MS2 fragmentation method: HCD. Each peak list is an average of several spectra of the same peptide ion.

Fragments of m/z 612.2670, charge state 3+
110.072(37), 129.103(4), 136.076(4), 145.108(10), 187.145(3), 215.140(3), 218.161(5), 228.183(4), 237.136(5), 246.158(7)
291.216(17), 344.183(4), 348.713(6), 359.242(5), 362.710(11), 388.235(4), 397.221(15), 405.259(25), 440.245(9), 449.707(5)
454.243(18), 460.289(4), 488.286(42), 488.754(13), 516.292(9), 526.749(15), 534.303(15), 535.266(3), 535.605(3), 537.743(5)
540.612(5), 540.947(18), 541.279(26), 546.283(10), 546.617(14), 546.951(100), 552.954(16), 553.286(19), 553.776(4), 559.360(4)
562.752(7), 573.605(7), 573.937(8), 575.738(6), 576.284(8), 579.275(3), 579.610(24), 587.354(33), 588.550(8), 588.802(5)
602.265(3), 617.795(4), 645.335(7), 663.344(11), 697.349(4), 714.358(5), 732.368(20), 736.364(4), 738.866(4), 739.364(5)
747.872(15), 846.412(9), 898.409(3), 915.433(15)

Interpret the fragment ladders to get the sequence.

Precursor record: m/z 612.2670 | charge 3+ | neutral mass 1833.779 Da.

For the y series, read from the C-terminus and start from water plus a proton (19.018):
y1 291.216: +272.198 = K(+144.10)
y2 405.259: +114.043 = N
y3 534.303: +129.044 = E
y4 663.344: +129.041 = E
The gap from the last y ion to the whole peptide (MH+) is 1171.44, which corresponds to an unread stretch

b ladder, starting at 1.007 for a proton, read from the N-terminus:
b1 246.158: +245.151 = T with the terminal +144.10
b2 359.242: +113.084 = L/I
b3 488.286: +129.044 = E
b4 587.354: +99.068 = V

b 587.354 plus y 663.344 differs from the neutral mass plus two protons by 585.10 = an unread stretch

These singly charged ions give only part of the sequence: [+144.1021]-TLEV[585.10 Da]EENK[+144.1021]. L = Leu or Ile.

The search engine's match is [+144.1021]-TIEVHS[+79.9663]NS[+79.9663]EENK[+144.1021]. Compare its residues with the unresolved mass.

585.10 = HS[+79.9663]NS[+79.9663] (calculated 585.099)
The peptide's calculated mass is 1833.779 Da.

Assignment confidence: 99%
Peak annotations: {"y1": 291.216, "y2": 405.259, "y3": 534.303, "y4": 663.344, "b1": 246.158, "b2": 359.242, "b3": 488.286, "b4": 587.354, "b5++": 362.710, "y2-NH3": 388.235, "y3-H2O": 516.292, "y4-H2O": 645.335, "y5-H3PO4": 732.368, "y6-H3PO4": 846.412, "y8-H3PO4++": 575.738, "b6-H3PO4++": 397.221, "b7-H3PO4++": 454.243, "b8-H3PO4++": 537.743, "b9-H3PO4++": 602.265, "a1": 218.161, "a3": 460.289, "a4": 559.360, "precursor-H3PO4+++": 579.610, "internal VH": 237.136, "Imm-H": 110.072, "intact tag": 145.108}